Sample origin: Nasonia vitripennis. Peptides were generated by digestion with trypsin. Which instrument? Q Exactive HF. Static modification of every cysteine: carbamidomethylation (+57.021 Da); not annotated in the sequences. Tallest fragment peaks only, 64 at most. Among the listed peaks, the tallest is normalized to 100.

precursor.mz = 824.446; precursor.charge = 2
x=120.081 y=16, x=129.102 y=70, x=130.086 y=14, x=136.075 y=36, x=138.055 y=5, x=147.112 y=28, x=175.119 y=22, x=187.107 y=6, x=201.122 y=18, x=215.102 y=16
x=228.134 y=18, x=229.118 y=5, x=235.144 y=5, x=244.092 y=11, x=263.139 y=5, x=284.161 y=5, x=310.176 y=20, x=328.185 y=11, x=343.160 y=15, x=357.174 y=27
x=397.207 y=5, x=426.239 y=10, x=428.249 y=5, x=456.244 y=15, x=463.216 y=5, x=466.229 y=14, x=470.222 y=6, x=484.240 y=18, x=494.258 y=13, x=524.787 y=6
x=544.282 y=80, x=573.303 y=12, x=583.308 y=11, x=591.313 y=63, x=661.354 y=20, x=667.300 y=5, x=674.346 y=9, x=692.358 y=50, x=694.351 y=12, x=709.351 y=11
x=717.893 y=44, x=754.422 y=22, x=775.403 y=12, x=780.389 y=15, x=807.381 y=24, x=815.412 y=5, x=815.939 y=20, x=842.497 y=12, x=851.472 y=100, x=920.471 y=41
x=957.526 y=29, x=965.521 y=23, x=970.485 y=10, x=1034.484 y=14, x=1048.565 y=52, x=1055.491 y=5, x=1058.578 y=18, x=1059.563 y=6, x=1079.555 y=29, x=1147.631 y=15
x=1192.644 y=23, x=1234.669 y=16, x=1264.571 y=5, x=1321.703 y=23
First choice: INEVLNNPPIPGSQR
Confidence: 99%
PTMs: none
Matched intensity: 33%
Cleavages seen: 9 of 14
Identified fragments:
mz,ion
175.119,y1+
228.134,b2+
343.160,NEV internal
357.174,b3+
426.239,y8++
428.249,a4+
456.244,b4+
544.282,y5+
754.422,y7+
780.389,b7-NH3+
815.939,parent-NH3++
851.472,y8+
965.521,y9+
1079.555,y10+
1192.644,y11+
Likely also present: VDISSVKLDTPPSYK (2+, m/z 824.94): y1+ 147.112, b2+ 215.102, y2+ 310.176, b3+ 328.185, y3+ 397.207, y4+ 494.258, y5+ 591.313, y6+ 692.358, y7+ 807.381, b8+ 842.497, y8+ 920.471, b9+ 957.526, y9+ 1048.565, y10+ 1147.631, y11+ 1234.669, y12+ 1321.703